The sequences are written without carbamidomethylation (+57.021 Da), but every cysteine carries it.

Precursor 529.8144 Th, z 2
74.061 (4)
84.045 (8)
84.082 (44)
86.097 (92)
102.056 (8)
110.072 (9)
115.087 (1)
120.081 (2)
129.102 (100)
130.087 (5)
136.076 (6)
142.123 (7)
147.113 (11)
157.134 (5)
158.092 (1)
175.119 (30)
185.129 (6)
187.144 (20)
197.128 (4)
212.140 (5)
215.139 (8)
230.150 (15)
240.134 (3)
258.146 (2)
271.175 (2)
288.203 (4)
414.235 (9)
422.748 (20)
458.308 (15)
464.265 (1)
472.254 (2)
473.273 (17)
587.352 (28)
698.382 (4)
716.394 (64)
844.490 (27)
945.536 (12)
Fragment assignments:
y1: 175.119
y2: 288.203
y4: 458.308
y5: 587.352
y6: 716.394
y7: 844.490
y7++: 422.748
y8: 945.536
y8++: 473.273
b2: 215.139
y1-NH3: 158.092
y2-NH3: 271.175
y6-H2O: 698.382
y7-NH3++: 414.235
y8-H2O++: 464.265
b2-H2O: 197.128
a2: 187.144
internal TK-H2O: 212.140
internal TK: 230.150
internal KE-H2O: 240.134
internal KE: 258.146
imm T: 74.061
imm E-H2O: 84.045
imm K-NH3: 84.082
imm L/I: 86.097
imm E: 102.056
Top hit: ITKEEAVLR
Probability: 0.99
Other possibilities: none found
Mods: none | Molecular formula: C46H83N13O15 | Matched intensity: 74% | Bond coverage: 7 of 8 | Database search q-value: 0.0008 | Protein: Pyruvate, phosphate dikinase (LMXM_11_1000, E9ANP4) | Protein positions: 387-395 | Species: Leishmania mexicana | Order not fixed by the main ion series: A6-V7

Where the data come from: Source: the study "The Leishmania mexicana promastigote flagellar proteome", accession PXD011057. The sample material stems from Leishmania mexicana MHOM/GT/2001/U1103. Experimental condition: run type: fraction series; time: promastigote stage; material: deflagellated cell bodies; extract: detergent-soluble (1% octylglucoside supernatant); fraction: gel slice 3. Digestion of the proteins employed trypsin. Recorded on Q Exactive.